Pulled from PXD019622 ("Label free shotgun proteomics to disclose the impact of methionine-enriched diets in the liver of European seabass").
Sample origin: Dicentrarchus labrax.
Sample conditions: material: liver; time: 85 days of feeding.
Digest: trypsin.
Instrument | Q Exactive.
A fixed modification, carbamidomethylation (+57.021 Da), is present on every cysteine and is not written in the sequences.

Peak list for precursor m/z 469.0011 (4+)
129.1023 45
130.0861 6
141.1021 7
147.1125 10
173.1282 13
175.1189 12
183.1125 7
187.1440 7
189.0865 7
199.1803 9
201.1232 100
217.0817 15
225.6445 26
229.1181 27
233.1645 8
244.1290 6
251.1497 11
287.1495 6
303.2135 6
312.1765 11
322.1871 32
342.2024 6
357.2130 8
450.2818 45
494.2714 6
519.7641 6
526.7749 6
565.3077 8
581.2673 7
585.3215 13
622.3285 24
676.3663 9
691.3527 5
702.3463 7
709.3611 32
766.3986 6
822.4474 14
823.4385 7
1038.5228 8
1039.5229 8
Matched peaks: 129.1023 y1-H2O, 130.0861 y1-NH3, 147.1125 y1, 189.0865 int(SE-CO), 201.1232 a2, 217.0817 int(SE), 225.6445 y3 2+, 229.1181 b2, 244.1290 int(KD), 251.1497 int(LH), 303.2135 y2, 342.2024 b3, 357.2130 int(IKD), 450.2818 y3, 494.2714 int(KDLH), 519.7641 y9 2+, 565.3077 y4, 585.3215 b5, 622.3285 y5, 691.3527 y6-H2O, 702.3463 y12 2+, 709.3611 y6, 766.3986 y13 2+, 822.4474 y7, 1038.5228 y9, 1039.5229 y9 13C
Best candidate: DLIKDLHSELSGDFRK
Chance of being right: 0.99
Modifications: none
Mass error: +0.6 ppm
Share of listed intensity explained: 76%
Cleavages seen: 12 of 15
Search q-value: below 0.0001
Source protein: Annexin (anxa11a, A0A8C4GN54)
Location: 314-329
Protein's organism: Dicentrarchus labrax